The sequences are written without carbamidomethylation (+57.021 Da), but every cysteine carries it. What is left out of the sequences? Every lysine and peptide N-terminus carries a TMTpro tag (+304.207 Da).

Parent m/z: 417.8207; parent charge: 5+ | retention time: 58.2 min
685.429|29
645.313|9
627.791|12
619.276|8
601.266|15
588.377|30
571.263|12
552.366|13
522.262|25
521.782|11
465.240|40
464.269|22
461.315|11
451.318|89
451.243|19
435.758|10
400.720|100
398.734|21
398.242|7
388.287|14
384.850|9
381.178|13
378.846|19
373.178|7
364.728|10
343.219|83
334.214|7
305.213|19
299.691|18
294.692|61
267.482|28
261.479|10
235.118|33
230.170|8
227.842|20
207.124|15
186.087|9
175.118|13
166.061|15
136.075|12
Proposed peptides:
1) RHSDENDGGQPHK (99%)
Calculated monoisotopic mass: 2084.0645 Da | Mass error: +1.3 ppm | Explained intensity: 75% | Protein: Nuclear cap-binding protein subunit 1 (NCBP1, Q09161) | Position in protein: 5-17
Labelled peaks: {"internal-GQ": 186.087, "internal-PH-CO": 207.124, "internal-PH": 235.118, "b4+++": 267.482, "y2++": 294.692, "b2++": 299.691, "whole tag": 305.213, "y3++": 343.219, "y4-NH3++": 398.734, "b4++": 400.720, "y5++": 435.758, "y1": 451.318, "b1": 461.315, "y6++": 464.269, "b5++": 465.240, "y7++": 521.782, "b6++": 522.262, "b7-NH3++": 571.263, "y2": 588.377, "b9-H2O++": 627.791, "y3": 685.429}

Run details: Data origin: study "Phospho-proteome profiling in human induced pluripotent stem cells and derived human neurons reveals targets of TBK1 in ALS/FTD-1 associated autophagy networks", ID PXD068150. This one is from Homo sapiens. Recorded for this sample: method: TMTpro 18-plex, Orbitrap HCD MS2. The digest was prepared with trypsin. Method used for fragmentation: HCD.